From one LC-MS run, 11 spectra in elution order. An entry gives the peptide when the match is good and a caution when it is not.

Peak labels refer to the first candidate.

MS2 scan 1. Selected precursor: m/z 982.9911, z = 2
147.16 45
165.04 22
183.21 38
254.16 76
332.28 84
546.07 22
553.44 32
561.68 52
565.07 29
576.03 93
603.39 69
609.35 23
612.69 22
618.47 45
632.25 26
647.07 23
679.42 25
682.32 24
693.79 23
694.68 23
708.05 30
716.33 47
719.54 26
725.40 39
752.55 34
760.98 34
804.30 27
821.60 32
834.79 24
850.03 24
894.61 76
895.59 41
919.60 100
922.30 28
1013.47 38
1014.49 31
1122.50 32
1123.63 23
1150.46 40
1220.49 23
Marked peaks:
- y1+ +K, 147.16
- y3+ +GQ, 332.28
- y6+ +SAI, 603.39
- y11+, 1123.63
- b6+, 682.32
- b9+ +C[Carbamidomethyl]NG, 1013.47
- b10+ +H, 1150.46
- b10++, 576.03
- b11++ +L, 632.25
- b13++ +VS, 725.40
- b14++ +A, 760.98
- b2-H2O+, 183.21
- b3-H2O+, 254.16
- b9+ isotope, 1014.49
Call: VTALC[Carbamidomethyl]HC[Carbamidomethyl]NGHLVSAIGQK (0.99)
Elemental formula: C82H137N27O25S2 | Backbone bonds with an ion: 10 of 17 | Protein's organism: Homo sapiens

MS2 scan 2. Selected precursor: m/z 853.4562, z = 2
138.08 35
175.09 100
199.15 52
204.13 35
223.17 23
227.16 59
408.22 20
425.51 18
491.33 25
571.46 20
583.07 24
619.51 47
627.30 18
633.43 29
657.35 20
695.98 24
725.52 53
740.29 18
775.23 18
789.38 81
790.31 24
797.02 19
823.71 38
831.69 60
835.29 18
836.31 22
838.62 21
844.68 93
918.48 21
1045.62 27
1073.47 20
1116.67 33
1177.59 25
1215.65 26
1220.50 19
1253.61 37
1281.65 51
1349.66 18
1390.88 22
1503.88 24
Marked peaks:
- y1+ +R, 175.09
- y9+, 1045.62
- y11+ +GI, 1215.65
- y13++ +LE[Cation:Na], 740.29
- y14++ +L, 797.02
- b2+ +LL, 227.16
- b4+ +LE[Cation:Na], 491.33
- b10+, 1073.47
- b12+ +AH, 1281.65
- y3-NH3+, 408.22
- y12-NH3+, 1349.66
- b9-H2O+, 918.48
- a2+, 199.15
- y5+ or a6+, 633.43
- precursor-H2O++, 844.68
Call: LLLEGISSTHAHHLR + a sodium ion in place of a proton (+21.982 Da) (site open) (0.90)
Protein's organism: Homo sapiens

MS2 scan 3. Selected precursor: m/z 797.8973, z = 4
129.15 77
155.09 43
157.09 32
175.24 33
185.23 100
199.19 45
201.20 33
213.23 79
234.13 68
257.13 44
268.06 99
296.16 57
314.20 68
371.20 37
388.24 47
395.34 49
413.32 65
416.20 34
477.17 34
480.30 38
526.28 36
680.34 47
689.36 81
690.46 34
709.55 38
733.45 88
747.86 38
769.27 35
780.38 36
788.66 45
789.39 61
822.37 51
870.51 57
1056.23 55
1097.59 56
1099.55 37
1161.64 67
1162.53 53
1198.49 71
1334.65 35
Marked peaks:
- y2+ +SK, 234.13
- y3++ +D, 175.24
- y4+ +K, 477.17
- y6+ +PD, 689.36
- y13+, 1334.65
- y14++ +C[Carbamidomethyl], 747.86
- y17++ +SSA, 870.51
- y24++, 1198.49
- b2+ +IV, 213.23
- b3+ +T, 314.20
- b4+ +V, 413.32
- b5+ +L, 526.28
- b7+ +PG, 680.34
- y1-H2O+, 129.15
- b3-H2O+, 296.16
- a2+, 185.23
- y6+ isotope, 690.46
Call: IVTVLPGLPTSPDSASSAC[Carbamidomethyl]GNSSATKPDKDSK at M+1 (0.98)
Elemental formula: C133H223N37O51S | Backbone bonds with an ion: 13 of 31 | Protein's organism: Homo sapiens

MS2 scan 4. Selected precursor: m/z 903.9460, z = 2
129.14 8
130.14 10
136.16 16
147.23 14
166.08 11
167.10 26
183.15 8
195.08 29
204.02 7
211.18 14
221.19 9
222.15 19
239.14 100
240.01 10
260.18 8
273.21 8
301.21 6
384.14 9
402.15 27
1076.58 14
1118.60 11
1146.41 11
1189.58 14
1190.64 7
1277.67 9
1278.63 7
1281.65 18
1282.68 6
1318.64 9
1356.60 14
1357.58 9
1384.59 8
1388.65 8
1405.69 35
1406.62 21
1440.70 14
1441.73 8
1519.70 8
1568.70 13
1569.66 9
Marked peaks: no assignments
Call: no peptide assigned

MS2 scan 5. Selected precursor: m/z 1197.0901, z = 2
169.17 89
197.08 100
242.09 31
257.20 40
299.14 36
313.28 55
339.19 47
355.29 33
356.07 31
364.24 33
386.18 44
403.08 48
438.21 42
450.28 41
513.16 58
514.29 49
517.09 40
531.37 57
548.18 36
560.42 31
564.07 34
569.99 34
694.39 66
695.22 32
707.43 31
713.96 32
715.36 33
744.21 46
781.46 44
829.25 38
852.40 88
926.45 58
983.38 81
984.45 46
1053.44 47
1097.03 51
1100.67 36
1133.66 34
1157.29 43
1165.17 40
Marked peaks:
- y3+ +QQK, 403.08
- y4+ +Q, 531.37
- y5+ +Y, 694.39
- y6+ +S, 781.46
- y7+ +A, 852.40
- y8+ +M, 983.38
- y2-H2O+, 257.20
- b3-H2O+, 242.09
- b4-H2O+, 339.19
- b5-H2O+, 438.21
- y5+ isotope, 695.22
- y8+ isotope, 984.45
Call: SATPVLGPNSTANSIMASYQQQK (0.90)
Elemental formula: C101H165N29O36S | Backbone bonds with an ion: 6 of 22 | Protein's organism: Homo sapiens

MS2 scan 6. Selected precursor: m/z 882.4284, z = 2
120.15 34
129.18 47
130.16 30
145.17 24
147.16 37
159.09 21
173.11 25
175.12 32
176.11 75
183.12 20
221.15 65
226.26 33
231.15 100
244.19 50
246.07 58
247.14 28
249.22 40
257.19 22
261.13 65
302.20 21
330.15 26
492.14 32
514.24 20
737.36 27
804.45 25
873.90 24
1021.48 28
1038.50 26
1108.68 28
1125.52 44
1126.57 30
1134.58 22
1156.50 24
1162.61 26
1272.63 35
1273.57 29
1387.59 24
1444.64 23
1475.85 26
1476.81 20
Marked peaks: no assignments
Call: none found

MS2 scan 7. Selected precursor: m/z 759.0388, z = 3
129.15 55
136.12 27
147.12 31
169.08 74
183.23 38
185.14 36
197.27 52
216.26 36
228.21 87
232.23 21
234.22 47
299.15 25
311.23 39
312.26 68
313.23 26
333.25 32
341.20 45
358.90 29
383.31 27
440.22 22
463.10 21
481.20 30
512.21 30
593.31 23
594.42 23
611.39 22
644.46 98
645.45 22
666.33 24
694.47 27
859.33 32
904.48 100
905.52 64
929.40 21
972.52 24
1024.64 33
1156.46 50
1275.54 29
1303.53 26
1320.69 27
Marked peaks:
- y1+ +K, 147.12
- y2+ +S, 234.22
- y3+ +V, 333.25
- y6+ +PVD, 644.46
- y8+ +SK, 859.33
- y9+ +L, 972.52
- y12+ +SNF, 1320.69
- y18++, 1024.64
- b3+ +GAV, 228.21
- b4+ +L, 341.20
- b5+ +V, 440.22
- b11+, 1156.46
- b12+ +F, 1303.53
- b2+ or y1-H2O+, 129.15
- y6+ isotope, 645.45
Call: GAVLVC[Carbamidomethyl]DMSSNFLSKPVDVSK + a sodium ion in place of a proton (+21.982 Da) (site open) (0.90)
Protein's organism: Homo sapiens

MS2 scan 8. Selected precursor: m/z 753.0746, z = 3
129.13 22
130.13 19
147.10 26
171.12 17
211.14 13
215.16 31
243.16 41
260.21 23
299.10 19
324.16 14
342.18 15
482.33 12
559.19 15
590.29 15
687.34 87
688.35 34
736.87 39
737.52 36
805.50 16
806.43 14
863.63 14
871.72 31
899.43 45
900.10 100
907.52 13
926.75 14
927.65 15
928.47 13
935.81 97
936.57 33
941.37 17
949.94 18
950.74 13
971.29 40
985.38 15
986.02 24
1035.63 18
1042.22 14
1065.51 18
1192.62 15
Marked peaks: no assignments
Call: no peptide assigned

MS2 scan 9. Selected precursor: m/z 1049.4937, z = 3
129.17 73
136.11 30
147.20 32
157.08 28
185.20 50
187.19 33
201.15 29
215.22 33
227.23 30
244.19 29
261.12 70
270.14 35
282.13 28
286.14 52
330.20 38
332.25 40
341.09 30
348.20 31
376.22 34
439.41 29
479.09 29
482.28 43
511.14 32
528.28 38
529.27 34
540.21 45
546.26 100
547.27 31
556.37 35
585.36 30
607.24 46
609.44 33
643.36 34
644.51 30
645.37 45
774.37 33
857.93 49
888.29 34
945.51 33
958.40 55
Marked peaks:
- y1+ +K, 147.20
- y2+ +N, 261.12
- y3+ +D, 376.22
- y5+ +GI, 546.26
- y6+ +V, 645.37
- b3+ +FSL, 348.20
- b5+ +AH, 556.37
- b6+ +S, 643.36
- b7+ +M, 774.37
- b9+ +LA, 958.40
- y2-NH3+, 244.19
- b3-H2O+, 330.20
- y5+ isotope, 547.27
Call: FSLAHSMLAISGHLDSDDDSGSGSLVGIDNK at M+1 (0.90)
Elemental formula: C132H209N37O50S | Backbone bonds with an ion: 10 of 30 | Protein's organism: Homo sapiens

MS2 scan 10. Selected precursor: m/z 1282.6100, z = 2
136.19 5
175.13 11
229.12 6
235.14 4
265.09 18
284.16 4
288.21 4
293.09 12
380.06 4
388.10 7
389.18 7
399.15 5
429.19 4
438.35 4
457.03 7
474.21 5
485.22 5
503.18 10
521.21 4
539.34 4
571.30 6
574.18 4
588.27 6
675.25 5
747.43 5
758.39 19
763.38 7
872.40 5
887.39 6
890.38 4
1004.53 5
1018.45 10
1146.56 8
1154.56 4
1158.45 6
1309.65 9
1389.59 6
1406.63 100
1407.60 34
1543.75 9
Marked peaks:
- y1+ +R, 175.13
- y2+ +L, 288.21
- y3+ +W, 474.21
- y4+ +N, 588.27
- y6+ +GL, 758.39
- y7+ +E, 887.39
- y8+ +M, 1018.45
- y9+ +Q, 1146.56
- y10+ +Y, 1309.65
- y11+ +P, 1406.63
- y12+ +H, 1543.75
- b2+ +EY, 293.09
- b4+ +LD, 521.21
- b11+, 1158.45
- y4-NH3+, 571.30
- y11-NH3+, 1389.59
- y12-H2O++, 763.38
- b3-H2O+, 388.10
- b3-NH3+, 389.18
- b4-H2O+, 503.18
- b5-H2O+, 574.18
- b6-H2O+, 675.25
- b9-H2O+, 890.38
- a2+, 265.09
- y11+ isotope, 1407.60
Call: EYLDATGGTLHPYQMEGLNWLR (0.99)
Elemental formula: C115H170N30O35S | Backbone bonds with an ion: 13 of 21 | Protein's organism: Homo sapiens

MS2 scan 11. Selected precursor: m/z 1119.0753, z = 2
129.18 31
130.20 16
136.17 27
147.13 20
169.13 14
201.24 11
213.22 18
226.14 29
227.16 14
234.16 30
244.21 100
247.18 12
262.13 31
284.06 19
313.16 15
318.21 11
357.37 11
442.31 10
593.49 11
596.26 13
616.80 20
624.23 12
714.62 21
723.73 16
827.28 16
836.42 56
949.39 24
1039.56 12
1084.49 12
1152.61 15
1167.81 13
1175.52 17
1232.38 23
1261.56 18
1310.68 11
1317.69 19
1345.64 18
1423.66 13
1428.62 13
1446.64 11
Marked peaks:
- y1+ +K, 147.13
- y2+ +P, 244.21
- y3+ +I, 357.37
- y11++, 596.26
- b2+ +NF, 262.13
- b8+, 836.42
- b9+ +L, 949.39
- b11+ +PE, 1175.52
- b13+ +GI, 1345.64
- b14+ +T, 1446.64
- y1-H2O+, 129.18
- y2-H2O+, 226.14
- b14-H2O+, 1428.62
- a2+, 234.16
- a13+, 1317.69
- Y immonium, 136.17
Call: NFSGPVPDLPEGITVAYTIPK with a sodium ion in place of a proton (+21.982 Da) (unlocalised) (0.90)
Protein's organism: Homo sapiens

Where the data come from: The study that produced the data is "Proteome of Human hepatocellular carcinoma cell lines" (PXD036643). Species sampled: Homo sapiens. Cells lysed in T-PER with sonication, FASP trypsin digestion, high-pH reversed-phase tip fractionation into six fractions; nanoLC C18 80-min gradient on Orbitrap Fusion Lumos, DDA with HCD and ion-trap MS2. Recorded for this sample: run type: fraction series; strain: HCCLM3; material: cultured cells; health: hepatocellular carcinoma; medium: DMEM with 10% fetal bovine serum; extract: whole-cell lysate tryptic peptides, high-pH reversed-phase fractionated; fraction: 6. The proteins had been digested by trypsin. The peptide ions were fragmented by HCD. MS2 resolution: low (0.5 m/z tolerance).